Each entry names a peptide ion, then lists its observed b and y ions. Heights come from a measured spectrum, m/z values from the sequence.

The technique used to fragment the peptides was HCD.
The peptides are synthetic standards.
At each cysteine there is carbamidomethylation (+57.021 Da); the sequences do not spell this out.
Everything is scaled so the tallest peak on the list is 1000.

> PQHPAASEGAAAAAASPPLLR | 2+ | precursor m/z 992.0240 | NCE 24
175.119   50 = y(1)
226.119   80 = b(2)
288.203   10 = y(2)
363.178   830 = b(3)
460.230   10 = b(4)
498.340   20 = y(4)
531.267   70 = b(5)
595.393   310 = y(5)
602.305   160 = b(6)
682.425   140 = y(6)
689.337   50 = b(7)
753.462   80 = y(7)
810.939   180 = y(18)++
818.379   110 = b(8)
824.499   100 = y(8)
875.401   30 = b(9)
879.468   1000 = y(19)++
895.536   110 = y(9)
943.498   60 = y(20)++
946.438   80 = b(10)
966.573   110 = y(10)
1017.475   70 = b(11)
1037.610   90 = y(11)
1088.512   60 = b(12)
1108.647   30 = y(12)
1159.549   50 = b(13)
1165.669   140 = y(13)
1230.586   50 = b(14)
1294.711   60 = y(14)
1301.623   60 = b(15)
1381.743   110 = y(15)
1388.655   120 = b(16)
1452.781   60 = y(16)
1523.818   50 = y(17)
1620.870   550 = y(18)
1757.929   20 = y(19)
1808.929   20 = b(20)

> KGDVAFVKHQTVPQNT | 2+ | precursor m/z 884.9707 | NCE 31
234.108   30 = y(2)
301.151   60 = b(3)
362.167   40 = y(3)
400.219   40 = b(4)
459.220   1000 = y(4)
471.256   40 = b(5)
558.288   50 = y(5)
606.330   20 = b(11)++
618.325   70 = b(6)
655.864   120 = b(12)++
704.391   20 = b(13)++
717.393   120 = b(7)
768.420   80 = b(14)++
825.442   100 = b(15)++
845.488   80 = b(8)
924.453   50 = y(8)
982.547   20 = b(9)
1052.548   40 = y(9)
1110.605   50 = b(10)
1151.617   20 = y(10)
1211.653   60 = b(11)
1298.685   30 = y(11)
1310.722   610 = b(12)
1369.722   20 = y(12)

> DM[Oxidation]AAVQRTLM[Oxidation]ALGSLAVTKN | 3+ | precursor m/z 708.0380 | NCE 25
133.061   327 = y(1)
261.156   127 = y(2)
263.070   364 = b(2)
334.107   273 = b(3)
362.203   164 = y(3)
405.144   273 = b(4)
445.213   55 = b(8)++
451.769   36 = y(9)++
461.272   127 = y(4)
501.755   73 = b(9)++
504.212   127 = b(5)
532.309   218 = y(5)
575.273   455 = b(10)++
610.792   1000 = b(11)++
645.393   55 = y(6)
667.334   345 = b(12)++
695.844   200 = b(13)++
732.425   146 = y(7)
739.361   164 = b(14)++
745.922   73 = y(14)++
789.446   854 = y(8)
795.903   55 = b(15)++
809.951   309 = y(15)++
831.421   255 = b(16)++
859.485   473 = y(16)++
880.955   164 = b(17)++
895.004   382 = y(17)++
902.531   109 = y(9)
930.522   727 = y(18)++
931.479   236 = b(18)++
973.568   127 = y(10)
995.527   73 = b(19)++
1002.504   55 = b(9)
1120.603   73 = y(11)
1220.576   36 = b(11)

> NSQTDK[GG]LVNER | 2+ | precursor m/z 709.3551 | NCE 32
175.119   220 = y(1)
202.082   160 = b(2)
304.162   130 = y(2)
330.141   200 = b(3)
418.204   630 = y(3)
517.273   560 = y(4)
608.818   60 = y(9)++
630.357   550 = y(5)
652.334   230 = y(10)++
872.495   470 = y(6)
987.522   570 = y(7)
1088.569   1000 = y(8)
1216.628   210 = y(9)

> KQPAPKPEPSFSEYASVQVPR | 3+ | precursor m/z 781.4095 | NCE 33
175.119   687 = y(1)
257.161   563 = b(2)
272.172   531 = y(2)
354.214   62 = b(3)
371.240   219 = y(3)
425.251   125 = b(4)
499.299   437 = y(4)
598.367   344 = y(5)
604.327   31 = b(11)++
685.399   1000 = y(6)
712.364   94 = b(13)++
733.867   344 = y(13)++
756.436   1000 = y(7)
798.389   31 = y(14)++
829.415   62 = b(15)++
846.915   312 = y(15)++
876.494   94 = b(8)
910.963   125 = y(16)++
919.500   781 = y(8)
922.465   875 = b(17)++
959.489   469 = y(17)++
995.007   125 = y(18)++
1043.534   531 = y(19)++
1048.542   281 = y(9)
1135.574   406 = y(10)
1282.643   94 = y(11)
1369.675   62 = y(12)
1466.727   156 = y(13)

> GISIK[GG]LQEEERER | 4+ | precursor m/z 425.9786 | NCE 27
171.113   120 = b(2)
175.119   40 = y(1)
258.145   40 = b(3)
295.156   70 = y(4)++
359.678   40 = y(5)++
424.199   150 = y(6)++
444.229   110 = y(9)+++
460.263   10 = y(3)
481.923   140 = y(10)+++
488.228   280 = y(7)++
510.934   300 = y(11)+++
544.770   720 = y(8)++
589.305   20 = y(4)
613.367   30 = b(5)
665.839   1000 = y(9)++
722.381   30 = y(10)++

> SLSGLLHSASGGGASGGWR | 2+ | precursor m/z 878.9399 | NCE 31
175.119   218 = y(1)
201.123   127 = b(2)
345.177   109 = b(4)
458.261   164 = b(5)
475.241   55 = y(4)
562.273   55 = y(5)
571.345   73 = b(6)
593.771   418 = y(13)++
633.310   36 = y(6)
650.313   127 = y(14)++
706.855   36 = y(15)++
708.404   164 = b(7)
735.366   127 = y(16)++
747.353   73 = y(8)
778.882   182 = y(17)++
795.436   109 = b(8)
804.375   218 = y(9)
835.424   36 = y(18)++
866.473   36 = b(9)
891.407   345 = y(10)
962.444   455 = y(11)
1049.476   1000 = y(12)
1186.535   782 = y(13)
1195.607   36 = b(14)
1282.639   36 = b(15)
1299.619   236 = y(14)
1556.756   55 = y(17)

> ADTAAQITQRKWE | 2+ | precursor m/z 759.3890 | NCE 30
288.119   167 = b(3)
334.140   250 = y(2)
359.156   583 = b(4)
430.193   500 = b(5)
462.235   167 = y(3)
544.796   167 = y(8)++
558.252   333 = b(6)
580.315   250 = y(9)++
592.823   83 = b(11)++
618.336   250 = y(4)
671.336   250 = b(7)
685.862   667 = b(12)++
723.870   250 = y(12)++
746.394   250 = y(5)
847.442   1000 = y(6)
960.526   750 = y(7)
1088.585   667 = y(8)
1159.622   417 = y(9)
1184.638   333 = b(11)